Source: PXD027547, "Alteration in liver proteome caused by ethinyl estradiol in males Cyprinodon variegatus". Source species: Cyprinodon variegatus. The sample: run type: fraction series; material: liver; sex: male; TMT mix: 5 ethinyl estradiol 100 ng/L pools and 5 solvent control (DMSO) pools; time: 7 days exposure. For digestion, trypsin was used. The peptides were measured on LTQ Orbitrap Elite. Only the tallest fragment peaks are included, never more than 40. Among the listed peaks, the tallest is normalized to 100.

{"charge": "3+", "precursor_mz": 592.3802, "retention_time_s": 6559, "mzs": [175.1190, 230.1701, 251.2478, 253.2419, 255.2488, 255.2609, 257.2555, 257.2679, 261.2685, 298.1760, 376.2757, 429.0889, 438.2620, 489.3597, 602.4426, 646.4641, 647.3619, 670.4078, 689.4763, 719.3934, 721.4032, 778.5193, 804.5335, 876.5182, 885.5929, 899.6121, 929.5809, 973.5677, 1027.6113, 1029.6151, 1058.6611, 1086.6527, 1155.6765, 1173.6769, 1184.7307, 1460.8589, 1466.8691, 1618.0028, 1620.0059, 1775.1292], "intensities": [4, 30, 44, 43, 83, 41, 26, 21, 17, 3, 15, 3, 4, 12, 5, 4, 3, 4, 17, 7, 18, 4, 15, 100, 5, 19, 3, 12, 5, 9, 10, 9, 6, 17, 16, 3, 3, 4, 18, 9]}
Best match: [+229.1629]-SK[+229.1629]SDPISLLK[+229.1629]
ID confidence: firm
Modified residues: a TMT 6/10/11-plex tag on the N-terminus, a TMT 6/10/11-plex tag on K2 and a TMT 6/10/11-plex tag on K10
Error: +0.8 ppm
Measured neutral mass: 1774.119 Da
Residues whose order the peaks leave open: S1-D4
What each peak is: whole tag = 230.1701 | int PIS = 298.1760 | y1 = 376.2757 | y2 = 489.3597 | y3 = 602.4426 | a2 = 646.4641 | y4 = 689.4763 | b4 = 876.5182 | y6 = 899.6121 | b5 = 973.5677 | a6 = 1058.6611 | b6 = 1086.6527 | b7-H2O = 1155.6765 | b7 = 1173.6769 | parent = 1775.1292